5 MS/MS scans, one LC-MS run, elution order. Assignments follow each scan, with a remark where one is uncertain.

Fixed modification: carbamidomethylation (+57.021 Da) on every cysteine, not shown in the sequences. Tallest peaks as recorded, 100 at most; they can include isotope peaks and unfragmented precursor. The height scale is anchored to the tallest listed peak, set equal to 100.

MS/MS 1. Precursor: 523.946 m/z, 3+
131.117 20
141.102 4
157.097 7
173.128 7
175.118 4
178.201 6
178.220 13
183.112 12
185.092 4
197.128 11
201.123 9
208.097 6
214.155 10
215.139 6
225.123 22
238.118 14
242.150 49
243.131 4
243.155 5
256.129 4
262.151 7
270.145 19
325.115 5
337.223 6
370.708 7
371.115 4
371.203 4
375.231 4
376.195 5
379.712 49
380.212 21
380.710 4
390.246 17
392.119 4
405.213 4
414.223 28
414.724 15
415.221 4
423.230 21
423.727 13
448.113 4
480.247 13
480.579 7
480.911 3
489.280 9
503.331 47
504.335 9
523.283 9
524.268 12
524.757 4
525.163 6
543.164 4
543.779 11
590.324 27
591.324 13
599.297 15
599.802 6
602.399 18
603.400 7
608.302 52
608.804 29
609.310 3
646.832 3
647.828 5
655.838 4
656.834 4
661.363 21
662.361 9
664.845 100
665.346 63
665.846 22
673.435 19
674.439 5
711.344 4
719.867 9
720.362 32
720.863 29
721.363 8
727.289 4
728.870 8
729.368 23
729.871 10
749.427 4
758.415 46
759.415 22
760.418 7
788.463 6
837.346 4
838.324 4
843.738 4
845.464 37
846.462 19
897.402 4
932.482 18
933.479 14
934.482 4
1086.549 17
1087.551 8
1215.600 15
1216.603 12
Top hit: IQIED[Dehydrated]GSGDAVLSRK, low, 45%; else IQIEDGS[Dehydrated]GDAVLSRK, low, 40%; else another sequence or form, very low, 15%
Positional isomers that this scan does not fully resolve.
Peaks accounted for, taking the likeliest candidate:
y3 390.246
y4 503.331
y5 602.399
y6 673.435
y6 2+ 337.223
y7 788.463
y11 1086.549
y11 2+ 543.779
y12 1215.600
y12 2+ 608.302
y13 2+ 664.845
y14 2+ 728.870
b2 242.150
b9 897.402
y12-H2O 2+ 599.297
y13-H2O 2+ 655.838
y14-H2O 2+ 719.867
y14-NH3 2+ 720.362
b2-NH3 225.123
a2 214.155
internal-LS-CO 173.128
internal-LS-H2O 183.112
internal-LS 201.123
b2 isotope 243.155
y4 isotope 504.335
y12-H2O 2+ isotope 599.802
y5 isotope 603.400
y12 2+ isotope 608.804
y12 2+ 2nd isotope 609.310
y13 2+ isotope 665.346
y13 2+ 2nd isotope 665.846
y6 isotope 674.439
y14-NH3 2+ isotope 720.863
y14-NH3 2+ 2nd isotope 721.363
y11 isotope 1087.551
y12 isotope 1216.603

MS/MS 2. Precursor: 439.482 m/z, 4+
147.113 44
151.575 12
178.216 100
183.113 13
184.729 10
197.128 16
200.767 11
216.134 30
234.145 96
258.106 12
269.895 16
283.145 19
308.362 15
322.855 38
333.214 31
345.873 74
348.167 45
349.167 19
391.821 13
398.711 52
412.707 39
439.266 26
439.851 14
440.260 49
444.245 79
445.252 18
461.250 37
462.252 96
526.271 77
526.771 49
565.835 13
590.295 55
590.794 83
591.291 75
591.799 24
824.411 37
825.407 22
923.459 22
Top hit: [Glu->pyro-Glu]-EVHLEPHVQEIEVSK, moderate, 70%; else another sequence or form, very low, 30%
Peaks accounted for:
y1 147.113
y2 234.145
y3 333.214
y4 462.252
b3 348.167
b4 461.250
b5 590.295
b7 824.411
b7 2+ 412.707
b9 2+ 526.271
b10 2+ 590.794
y2-H2O 216.134
y4-H2O 444.245
a2 183.113
internal-QE 258.106
internal-PHVQE 591.291
b3 isotope 349.167
y4-H2O isotope 445.252
b9 2+ isotope 526.771
b7 isotope 825.407

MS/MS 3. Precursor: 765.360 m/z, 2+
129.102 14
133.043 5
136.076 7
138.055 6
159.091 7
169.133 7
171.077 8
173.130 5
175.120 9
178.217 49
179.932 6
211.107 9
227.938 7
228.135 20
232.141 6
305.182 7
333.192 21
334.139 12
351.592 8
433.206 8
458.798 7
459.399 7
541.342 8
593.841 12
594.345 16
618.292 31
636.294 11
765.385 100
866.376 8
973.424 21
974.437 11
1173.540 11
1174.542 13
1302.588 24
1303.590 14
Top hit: VQESLSSYW[Oxidation]ESAK, low, 40%; else another sequence or form, low, 60%
Peaks accounted for:
y3 305.182
y5 636.294
y8 973.424
y10 1173.540
y11 1302.588
b2 228.135
y1-H2O 129.102
y5-H2O 618.292
b2-NH3 211.107
imm Y 136.076
imm W 159.091
y10 isotope 1174.542
y11 isotope 1303.590

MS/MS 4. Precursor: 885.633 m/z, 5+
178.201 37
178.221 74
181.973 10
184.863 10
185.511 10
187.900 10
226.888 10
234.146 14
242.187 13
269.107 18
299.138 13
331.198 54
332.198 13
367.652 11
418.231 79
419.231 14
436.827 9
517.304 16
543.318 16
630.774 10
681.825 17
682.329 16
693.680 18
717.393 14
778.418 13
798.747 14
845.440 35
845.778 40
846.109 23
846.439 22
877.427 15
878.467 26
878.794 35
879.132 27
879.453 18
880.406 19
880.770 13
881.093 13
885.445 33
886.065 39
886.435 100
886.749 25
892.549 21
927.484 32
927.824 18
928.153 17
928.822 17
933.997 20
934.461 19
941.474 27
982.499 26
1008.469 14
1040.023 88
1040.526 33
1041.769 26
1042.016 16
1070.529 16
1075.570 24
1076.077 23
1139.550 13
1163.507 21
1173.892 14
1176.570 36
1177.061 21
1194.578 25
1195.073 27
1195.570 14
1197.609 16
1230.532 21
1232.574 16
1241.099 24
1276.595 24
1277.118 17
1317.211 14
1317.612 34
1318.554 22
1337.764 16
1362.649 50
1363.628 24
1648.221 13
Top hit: IKHGILYDEEKHKPFSQVPTGEVFYYSCEYNFVSPSK at M+1, high, 90%
Cleavages seen: 13 of 36; Residues whose order the peaks leave open: I1-K2, H3-V18, P19-E22, Y25-S27, N31-F32, S36-K37
Peaks accounted for:
y2 234.146
y3 331.198
y4 418.231
y5 517.304
y7 778.418
y8 941.474
y9 1070.529
y10 1230.532
b2 242.187
b18 2+ 1075.570
b18 3+ 717.393
b22 3+ 845.440
b23 2+ 1317.211
b23 3+ 878.467
b24 3+ 927.484
y3 isotope 332.198
y4 isotope 419.231
b22 3+ isotope 845.778
b22 3+ 2nd isotope 846.109
b22 3+ 3rd isotope 846.439
b24 3+ isotope 927.824
b24 3+ 2nd isotope 928.153
b18 2+ isotope 1076.077

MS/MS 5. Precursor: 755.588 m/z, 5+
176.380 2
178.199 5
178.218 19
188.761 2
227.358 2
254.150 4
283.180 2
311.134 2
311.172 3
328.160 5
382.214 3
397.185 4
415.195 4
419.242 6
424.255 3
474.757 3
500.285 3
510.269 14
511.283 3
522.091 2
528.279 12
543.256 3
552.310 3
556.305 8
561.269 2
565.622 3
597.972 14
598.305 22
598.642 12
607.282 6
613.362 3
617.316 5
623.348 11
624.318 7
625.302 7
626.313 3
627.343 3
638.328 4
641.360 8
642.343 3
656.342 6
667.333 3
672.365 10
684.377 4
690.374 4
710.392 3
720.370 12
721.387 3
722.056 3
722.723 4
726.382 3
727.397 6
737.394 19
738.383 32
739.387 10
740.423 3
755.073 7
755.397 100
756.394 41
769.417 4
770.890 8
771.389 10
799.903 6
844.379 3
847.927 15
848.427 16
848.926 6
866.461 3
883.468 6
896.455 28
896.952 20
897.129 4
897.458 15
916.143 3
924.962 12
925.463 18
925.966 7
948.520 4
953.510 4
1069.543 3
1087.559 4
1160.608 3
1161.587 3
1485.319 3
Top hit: QAGAAGSLLNFGPGVLSSGQLGPPGPPN[Deamidated]APDHAALHPFR, moderate, 75%; else another sequence or form, very low, 25%
Peaks accounted for:
y3 419.242
y4 556.305
y6 740.423
y8 948.520
y10 1160.608
y14 2+ 770.890
y16 2+ 847.927
y16 3+ 565.622
y17 2+ 896.455
y17 3+ 597.972
y18 2+ 924.962
b4 328.160
b7 543.256
b8 656.342
b9 769.417
b10 883.468
b12 1087.559
b4-NH3 311.134
b8-H2O 638.328
b12-H2O 1069.543
internal-PGV 254.150
internal-GPGV 311.172
internal-PPGPPN[Deamidated] 561.269
y17 3+ isotope 598.305
y17 3+ 2nd isotope 598.642
y14 2+ isotope 771.389
y16 2+ isotope 848.427
y16 2+ 2nd isotope 848.926
y17 2+ isotope 896.952
y17 2+ 2nd isotope 897.458
y18 2+ isotope 925.463
y18 2+ 2nd isotope 925.966

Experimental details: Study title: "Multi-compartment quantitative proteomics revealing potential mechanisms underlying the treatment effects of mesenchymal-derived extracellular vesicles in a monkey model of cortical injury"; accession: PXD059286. The material is from Macaca mulatta. Recorded for this sample: material: depleted plasma; health: cortical injury of primary motor cortex; time: 14 days after injury (before second infusion). The sample was digested using trypsin. Which instrument and fragmentation? Orbitrap Fusion Lumos and HCD.